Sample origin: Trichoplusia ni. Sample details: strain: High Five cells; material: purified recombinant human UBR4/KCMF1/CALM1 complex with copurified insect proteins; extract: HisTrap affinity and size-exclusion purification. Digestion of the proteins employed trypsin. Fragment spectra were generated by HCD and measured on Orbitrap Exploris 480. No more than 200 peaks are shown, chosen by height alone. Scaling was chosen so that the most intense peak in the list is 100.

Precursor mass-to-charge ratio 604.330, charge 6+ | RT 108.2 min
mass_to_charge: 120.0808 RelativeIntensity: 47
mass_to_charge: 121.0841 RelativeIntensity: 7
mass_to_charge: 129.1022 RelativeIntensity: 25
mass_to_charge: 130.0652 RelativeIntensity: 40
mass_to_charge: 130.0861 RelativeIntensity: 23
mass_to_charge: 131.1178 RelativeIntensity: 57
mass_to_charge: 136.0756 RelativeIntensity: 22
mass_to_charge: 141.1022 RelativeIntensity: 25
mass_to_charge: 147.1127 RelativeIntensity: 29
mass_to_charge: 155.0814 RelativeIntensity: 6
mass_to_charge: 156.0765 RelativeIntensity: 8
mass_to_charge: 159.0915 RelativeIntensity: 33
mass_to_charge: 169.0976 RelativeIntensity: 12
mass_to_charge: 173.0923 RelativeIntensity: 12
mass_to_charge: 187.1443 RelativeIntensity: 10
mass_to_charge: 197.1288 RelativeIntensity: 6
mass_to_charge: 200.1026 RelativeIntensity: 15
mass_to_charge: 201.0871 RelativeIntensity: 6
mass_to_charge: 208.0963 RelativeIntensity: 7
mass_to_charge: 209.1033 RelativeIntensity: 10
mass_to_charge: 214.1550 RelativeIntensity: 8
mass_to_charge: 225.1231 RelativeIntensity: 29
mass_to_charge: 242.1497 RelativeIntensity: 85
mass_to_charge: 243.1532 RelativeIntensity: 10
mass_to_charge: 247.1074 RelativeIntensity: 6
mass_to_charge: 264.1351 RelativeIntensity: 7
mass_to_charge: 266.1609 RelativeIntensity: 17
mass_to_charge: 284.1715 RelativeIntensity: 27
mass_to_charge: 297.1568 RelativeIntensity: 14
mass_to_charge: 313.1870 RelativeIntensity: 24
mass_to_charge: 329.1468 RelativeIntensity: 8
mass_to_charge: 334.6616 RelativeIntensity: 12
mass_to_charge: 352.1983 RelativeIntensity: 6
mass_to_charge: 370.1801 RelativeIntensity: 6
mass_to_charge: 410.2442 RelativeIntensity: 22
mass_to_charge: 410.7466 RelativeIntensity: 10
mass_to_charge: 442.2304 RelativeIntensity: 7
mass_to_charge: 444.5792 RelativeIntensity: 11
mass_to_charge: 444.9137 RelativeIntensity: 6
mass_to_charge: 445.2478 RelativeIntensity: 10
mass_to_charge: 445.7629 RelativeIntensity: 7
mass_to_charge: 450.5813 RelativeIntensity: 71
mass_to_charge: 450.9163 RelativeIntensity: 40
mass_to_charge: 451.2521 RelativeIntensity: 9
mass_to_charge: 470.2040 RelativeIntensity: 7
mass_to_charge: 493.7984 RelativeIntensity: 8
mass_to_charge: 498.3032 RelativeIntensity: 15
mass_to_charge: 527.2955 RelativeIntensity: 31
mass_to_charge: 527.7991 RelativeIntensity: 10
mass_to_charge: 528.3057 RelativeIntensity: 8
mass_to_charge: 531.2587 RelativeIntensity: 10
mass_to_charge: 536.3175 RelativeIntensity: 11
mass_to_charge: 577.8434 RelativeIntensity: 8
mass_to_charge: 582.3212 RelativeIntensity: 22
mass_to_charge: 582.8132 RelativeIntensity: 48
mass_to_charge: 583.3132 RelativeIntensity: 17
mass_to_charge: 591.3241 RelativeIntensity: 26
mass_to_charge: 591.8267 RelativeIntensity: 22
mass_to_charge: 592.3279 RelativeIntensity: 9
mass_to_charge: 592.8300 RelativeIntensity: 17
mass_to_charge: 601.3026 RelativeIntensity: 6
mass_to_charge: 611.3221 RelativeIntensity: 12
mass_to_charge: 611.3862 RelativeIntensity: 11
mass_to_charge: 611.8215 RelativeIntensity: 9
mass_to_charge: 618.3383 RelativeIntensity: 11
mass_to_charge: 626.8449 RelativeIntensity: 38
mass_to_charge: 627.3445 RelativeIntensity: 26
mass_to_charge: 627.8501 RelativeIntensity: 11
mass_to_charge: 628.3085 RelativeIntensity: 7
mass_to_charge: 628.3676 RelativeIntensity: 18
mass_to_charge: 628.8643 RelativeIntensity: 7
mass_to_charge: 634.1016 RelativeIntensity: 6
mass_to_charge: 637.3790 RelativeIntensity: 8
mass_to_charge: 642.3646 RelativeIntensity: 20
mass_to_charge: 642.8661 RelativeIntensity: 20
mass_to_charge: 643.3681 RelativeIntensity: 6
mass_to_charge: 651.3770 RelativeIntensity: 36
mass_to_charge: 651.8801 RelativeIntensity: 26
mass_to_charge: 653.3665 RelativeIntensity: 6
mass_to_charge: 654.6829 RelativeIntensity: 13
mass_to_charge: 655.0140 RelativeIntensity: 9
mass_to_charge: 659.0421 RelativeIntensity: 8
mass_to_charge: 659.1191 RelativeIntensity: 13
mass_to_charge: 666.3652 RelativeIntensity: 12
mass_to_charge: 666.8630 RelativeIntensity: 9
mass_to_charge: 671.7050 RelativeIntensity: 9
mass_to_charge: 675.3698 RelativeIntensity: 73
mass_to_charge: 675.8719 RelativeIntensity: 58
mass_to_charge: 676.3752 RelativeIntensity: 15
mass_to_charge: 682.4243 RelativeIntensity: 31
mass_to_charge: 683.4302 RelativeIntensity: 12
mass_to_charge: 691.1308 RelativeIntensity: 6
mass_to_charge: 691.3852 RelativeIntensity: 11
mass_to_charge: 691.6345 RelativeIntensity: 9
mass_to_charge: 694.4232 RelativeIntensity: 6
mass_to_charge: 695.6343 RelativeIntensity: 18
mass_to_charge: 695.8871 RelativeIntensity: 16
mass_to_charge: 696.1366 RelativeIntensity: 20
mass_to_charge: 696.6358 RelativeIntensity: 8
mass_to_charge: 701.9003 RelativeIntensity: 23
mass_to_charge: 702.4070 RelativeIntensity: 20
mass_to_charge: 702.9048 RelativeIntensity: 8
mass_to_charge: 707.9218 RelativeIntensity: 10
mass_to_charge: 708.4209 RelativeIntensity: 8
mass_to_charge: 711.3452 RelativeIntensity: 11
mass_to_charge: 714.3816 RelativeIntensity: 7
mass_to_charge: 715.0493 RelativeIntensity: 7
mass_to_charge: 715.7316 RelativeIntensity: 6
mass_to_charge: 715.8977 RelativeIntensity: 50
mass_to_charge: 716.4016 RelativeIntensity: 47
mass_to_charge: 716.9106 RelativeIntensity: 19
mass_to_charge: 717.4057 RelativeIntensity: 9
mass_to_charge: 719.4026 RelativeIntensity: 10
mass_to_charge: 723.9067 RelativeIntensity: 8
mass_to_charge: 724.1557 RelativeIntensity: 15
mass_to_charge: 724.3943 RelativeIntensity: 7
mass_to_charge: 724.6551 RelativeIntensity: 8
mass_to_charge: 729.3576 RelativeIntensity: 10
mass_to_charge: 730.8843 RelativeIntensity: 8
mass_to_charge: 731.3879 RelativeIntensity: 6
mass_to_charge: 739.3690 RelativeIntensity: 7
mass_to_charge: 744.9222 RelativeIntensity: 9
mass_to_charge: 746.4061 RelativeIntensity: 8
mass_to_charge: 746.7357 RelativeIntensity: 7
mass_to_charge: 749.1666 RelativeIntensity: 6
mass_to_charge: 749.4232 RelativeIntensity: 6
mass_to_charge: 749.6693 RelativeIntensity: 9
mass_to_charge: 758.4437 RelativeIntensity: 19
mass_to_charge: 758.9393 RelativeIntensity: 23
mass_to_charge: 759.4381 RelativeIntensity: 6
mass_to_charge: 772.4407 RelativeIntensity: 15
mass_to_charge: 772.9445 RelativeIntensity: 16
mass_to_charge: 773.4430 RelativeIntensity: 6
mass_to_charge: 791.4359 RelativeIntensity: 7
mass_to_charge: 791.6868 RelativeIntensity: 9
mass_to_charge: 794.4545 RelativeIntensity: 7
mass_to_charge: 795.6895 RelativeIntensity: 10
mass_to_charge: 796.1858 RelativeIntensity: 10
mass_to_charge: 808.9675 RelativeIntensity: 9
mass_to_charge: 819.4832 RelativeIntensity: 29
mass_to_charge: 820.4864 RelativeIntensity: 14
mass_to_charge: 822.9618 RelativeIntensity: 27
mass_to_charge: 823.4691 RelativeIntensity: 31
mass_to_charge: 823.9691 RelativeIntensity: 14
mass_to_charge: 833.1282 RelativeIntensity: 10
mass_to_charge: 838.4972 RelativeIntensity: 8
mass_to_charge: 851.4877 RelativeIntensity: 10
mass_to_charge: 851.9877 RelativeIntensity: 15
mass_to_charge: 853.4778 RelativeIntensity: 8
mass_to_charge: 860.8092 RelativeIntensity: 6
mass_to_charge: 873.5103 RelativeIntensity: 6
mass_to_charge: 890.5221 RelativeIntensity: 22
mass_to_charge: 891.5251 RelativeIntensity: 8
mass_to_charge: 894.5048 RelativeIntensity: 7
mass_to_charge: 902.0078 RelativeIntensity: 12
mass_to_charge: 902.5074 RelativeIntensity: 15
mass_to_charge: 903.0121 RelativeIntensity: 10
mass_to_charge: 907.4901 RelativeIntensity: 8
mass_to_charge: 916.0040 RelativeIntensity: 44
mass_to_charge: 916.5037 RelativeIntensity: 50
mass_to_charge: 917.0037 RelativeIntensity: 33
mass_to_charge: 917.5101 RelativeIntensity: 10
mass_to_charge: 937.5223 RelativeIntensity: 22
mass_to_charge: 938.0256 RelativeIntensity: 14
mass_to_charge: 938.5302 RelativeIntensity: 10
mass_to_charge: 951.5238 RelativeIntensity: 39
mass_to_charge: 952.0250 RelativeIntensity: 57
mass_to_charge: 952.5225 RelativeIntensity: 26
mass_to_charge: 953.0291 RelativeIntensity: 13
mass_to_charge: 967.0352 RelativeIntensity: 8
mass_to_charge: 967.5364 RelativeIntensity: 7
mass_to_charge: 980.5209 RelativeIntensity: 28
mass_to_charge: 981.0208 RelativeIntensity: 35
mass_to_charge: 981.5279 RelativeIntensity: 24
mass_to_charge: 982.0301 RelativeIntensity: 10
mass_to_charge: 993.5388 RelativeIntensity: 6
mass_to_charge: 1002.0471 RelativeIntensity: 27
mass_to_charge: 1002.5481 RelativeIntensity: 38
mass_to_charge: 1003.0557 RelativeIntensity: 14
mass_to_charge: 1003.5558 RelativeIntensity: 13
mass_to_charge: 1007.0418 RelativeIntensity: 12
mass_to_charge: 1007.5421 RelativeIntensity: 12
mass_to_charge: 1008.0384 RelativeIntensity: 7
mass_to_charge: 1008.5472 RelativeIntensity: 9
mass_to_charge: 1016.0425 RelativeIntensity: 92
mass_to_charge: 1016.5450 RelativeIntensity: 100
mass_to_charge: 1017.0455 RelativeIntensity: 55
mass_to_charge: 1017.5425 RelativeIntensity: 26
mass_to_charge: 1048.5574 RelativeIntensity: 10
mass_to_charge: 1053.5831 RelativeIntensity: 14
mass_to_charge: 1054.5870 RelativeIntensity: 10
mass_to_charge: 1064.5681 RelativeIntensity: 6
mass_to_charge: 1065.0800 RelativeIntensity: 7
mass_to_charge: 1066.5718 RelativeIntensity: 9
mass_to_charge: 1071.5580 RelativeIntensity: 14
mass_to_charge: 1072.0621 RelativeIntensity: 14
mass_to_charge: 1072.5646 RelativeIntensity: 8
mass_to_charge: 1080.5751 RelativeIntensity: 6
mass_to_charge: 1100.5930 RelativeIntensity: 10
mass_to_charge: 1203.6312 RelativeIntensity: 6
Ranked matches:
#1 LQAEWTLFVARSGLVRFPAEPAQYAHALTLHK | 0.99
Mods: none
Theoretical neutral mass: 3619.9416 Da
Intensity explained: 48%
Backbone bonds with an ion: 17 of 31
Species: Trichoplusia ni
Residues the ladder does not order: L1-Q2, L7-P18, A19-E20, T29-L30
Identified fragments:
1016.5450 y18-H2O++ isotope
1016.0425 y18-H2O++
242.1497 b2
675.3698 y12++
450.5813 y12+++
675.8719 y12++ isotope
1017.0455 y18-H2O++ 2nd isotope
582.8132 y10-NH3++
120.0808 immonium F
450.9163 y12+++ isotope
626.8449 y11++
159.0915 immonium W
682.4243 y6
527.2955 y9++
147.1127 y1
819.4832 y7
225.1231 b2-NH3
980.5209 b26+++
284.1715 y2
591.3241 y10++
627.3445 y11++ isotope
1017.5425 y18-H2O++ 3rd isotope
129.1022 y1-H2O
141.1022 int(PA-CO)
313.1870 b3
130.0861 y1-NH3
136.0756 immonium Y
890.5221 y8
410.2442 y7++
582.3212 y10-H2O++
591.8267 y10++ isotope
583.3132 y10-NH3++ isotope
266.1609 y2-H2O
676.3752 y12++ 2nd isotope
200.1026 int(QA)
498.3032 y4
1053.5831 y9
820.4864 y7 isotope
297.1568 int(PAQ)
1071.5580 b9-NH3
169.0976 int(PA)
683.4302 y6 isotope
666.3652 y12-H2O++
173.0923 int(AE-CO)
611.3862 y5
691.3852 b18+++
711.3452 b6-H2O
627.8501 y11++ 2nd isotope
243.1532 b2 isotope
527.7991 y9++ isotope
1054.5870 y9 isotope
729.3576 b6
410.7466 y7++ isotope
531.2587 int(PAQYA)
209.1033 int(AH)
666.8630 y12-H2O++ isotope
592.3279 y10++ 2nd isotope
451.2521 y12+++ 2nd isotope
329.1468 int(QAE)
891.5251 y8 isotope
528.3057 y9++ 2nd isotope
1072.5646 b9-NH3 isotope
214.1550 a2
730.8843 y13-H2O++
445.7629 y8++
442.2304 b4
628.3085 b5
121.0841 immonium F isotope
201.0871 int(AE)
731.3879 y13-H2O++ isotope
352.1983 int(TLH)